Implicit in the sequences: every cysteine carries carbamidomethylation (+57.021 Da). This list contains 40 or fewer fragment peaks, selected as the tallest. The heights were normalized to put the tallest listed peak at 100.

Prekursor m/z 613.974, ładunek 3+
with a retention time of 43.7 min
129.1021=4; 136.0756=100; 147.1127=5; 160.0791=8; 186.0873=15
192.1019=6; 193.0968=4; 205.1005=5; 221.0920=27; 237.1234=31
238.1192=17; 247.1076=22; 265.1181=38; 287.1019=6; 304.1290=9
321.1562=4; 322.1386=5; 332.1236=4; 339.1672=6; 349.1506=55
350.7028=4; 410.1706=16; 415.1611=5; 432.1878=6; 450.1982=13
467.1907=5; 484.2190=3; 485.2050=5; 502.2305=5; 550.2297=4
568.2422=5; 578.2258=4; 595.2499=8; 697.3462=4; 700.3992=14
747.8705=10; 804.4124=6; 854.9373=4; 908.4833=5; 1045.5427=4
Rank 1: MTLTGQYHYLDDKVR (good, 90%)
Formula: C81H126N22O25S
Share of listed intensity explained: 41%
Cleavages seen: 6 of 14
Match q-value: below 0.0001
Protein: Angiotensinogen (agt, A0A8C4E112)
Location: 290-304
Residues whose order the peaks leave open: G5-Y7, Y9-R15
Peak identities: 908.48 y7 | 1045.54 y8 | 697.35 y11++ | 747.87 y12++ | 804.41 y13++ | 854.94 y14++ | 205.10 a2 | 349.15 int GQY | 450.20 int TGQY | 136.08 imm(Y)

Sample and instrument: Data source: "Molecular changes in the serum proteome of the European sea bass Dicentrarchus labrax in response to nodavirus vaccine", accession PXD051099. The sample analysed here came from Dicentrarchus labrax. Experimental condition: material: blood serum. Protease used: trypsin. Acquired on Orbitrap Exploris 480.